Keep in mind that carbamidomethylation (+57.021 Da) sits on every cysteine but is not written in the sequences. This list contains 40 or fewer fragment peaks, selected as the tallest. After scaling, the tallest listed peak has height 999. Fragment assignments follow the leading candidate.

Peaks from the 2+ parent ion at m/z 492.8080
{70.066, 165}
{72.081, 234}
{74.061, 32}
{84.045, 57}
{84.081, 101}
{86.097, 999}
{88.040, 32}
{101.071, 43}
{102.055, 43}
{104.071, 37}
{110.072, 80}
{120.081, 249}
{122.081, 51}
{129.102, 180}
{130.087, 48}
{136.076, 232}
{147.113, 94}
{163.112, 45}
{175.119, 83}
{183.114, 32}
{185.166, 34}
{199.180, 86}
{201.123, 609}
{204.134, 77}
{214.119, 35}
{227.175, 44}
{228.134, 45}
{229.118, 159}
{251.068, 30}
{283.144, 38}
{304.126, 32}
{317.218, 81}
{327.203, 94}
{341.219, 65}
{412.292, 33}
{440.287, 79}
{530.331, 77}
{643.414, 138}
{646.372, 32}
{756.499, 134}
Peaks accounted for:
147.113	y1
204.134	y2
317.218	y3
530.331	y5
643.414	y6
756.499	y7
229.118	b2
129.102	y1-H2O
130.087	y1-NH3
88.040	a1
201.123	a2
199.180	int(II-CO)
214.119	int(NV)
227.175	int(II)
228.134	int(LN)
327.203	int(LNV)
341.219	int(ILN)
440.287	int(ILNV)
72.081	Imm-V
84.081	Imm-K-NH3
86.097	Imm-L/I
Assignment: DIILNVIGK
Match probability: 99%
Modified residues: none
Theoretical neutral mass: 983.6015 Da
Mass error: -0.1 ppm

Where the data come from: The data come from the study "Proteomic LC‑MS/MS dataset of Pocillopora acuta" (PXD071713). Material from Pocillopora acuta was analysed. Experimental condition: material: whole larvae (pool of 10); time: stage 4 settler. Protein cleavage by trypsin. Instrument = Q Exactive HF; fragmentation = HCD.